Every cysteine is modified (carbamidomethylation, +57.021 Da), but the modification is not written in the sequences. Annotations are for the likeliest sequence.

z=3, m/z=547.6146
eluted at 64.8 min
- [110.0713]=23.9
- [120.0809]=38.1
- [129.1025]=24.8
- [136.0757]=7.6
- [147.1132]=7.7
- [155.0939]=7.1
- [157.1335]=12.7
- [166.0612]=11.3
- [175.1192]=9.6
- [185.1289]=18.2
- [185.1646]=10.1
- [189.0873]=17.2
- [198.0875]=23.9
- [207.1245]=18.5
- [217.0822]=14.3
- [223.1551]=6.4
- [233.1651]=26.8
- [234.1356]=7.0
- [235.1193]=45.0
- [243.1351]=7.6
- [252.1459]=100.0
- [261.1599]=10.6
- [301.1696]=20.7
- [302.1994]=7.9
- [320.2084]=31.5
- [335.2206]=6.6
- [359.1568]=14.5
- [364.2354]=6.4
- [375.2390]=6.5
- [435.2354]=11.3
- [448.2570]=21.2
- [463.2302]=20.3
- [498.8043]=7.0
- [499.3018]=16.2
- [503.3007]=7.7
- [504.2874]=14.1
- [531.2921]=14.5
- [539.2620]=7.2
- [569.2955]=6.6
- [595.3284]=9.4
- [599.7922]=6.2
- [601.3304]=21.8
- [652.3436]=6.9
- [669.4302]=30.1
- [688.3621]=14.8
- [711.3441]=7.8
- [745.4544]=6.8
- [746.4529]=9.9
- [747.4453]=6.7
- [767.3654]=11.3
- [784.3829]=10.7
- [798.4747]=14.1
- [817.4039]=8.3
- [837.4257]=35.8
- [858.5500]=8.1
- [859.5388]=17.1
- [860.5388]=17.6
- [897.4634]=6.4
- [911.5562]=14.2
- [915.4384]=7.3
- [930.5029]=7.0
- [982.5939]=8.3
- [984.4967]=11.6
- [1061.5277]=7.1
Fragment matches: y(1) +R at 175.1192, y(3) +SL at 375.2390, y(5) +PE at 601.3304, y(5) 2+ at 301.1696, y(6) +S at 688.3621, y(7) +E at 817.4039, y(8) +L at 930.5029, y(9) +M at 1061.5277, y(10) 2+ +H at 599.7922, b(2) +SE at 217.0822, b(6) at 711.3441, a(2) at 189.0873, imm. H at 110.0713
Best match: SELLHMLESPESLR
P(correct): 99%
Calculated mass: 1639.8240 Da | Precursor mass error: -1.2 ppm | Intensity explained: 17% | Backbone bonds with an ion: 9 of 13 | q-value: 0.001 | Observed mass: 1639.822 Da | Peptide ends: one end was not made by the enzyme

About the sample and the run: Species: Mus musculus. The sample: material: primary myoblasts; genotype: floxed control (Tnf flox); time: 2 days differentiation; extract: nuclear protein fraction. Cleaved with trypsin. Measured on Orbitrap Exploris 480 (HCD).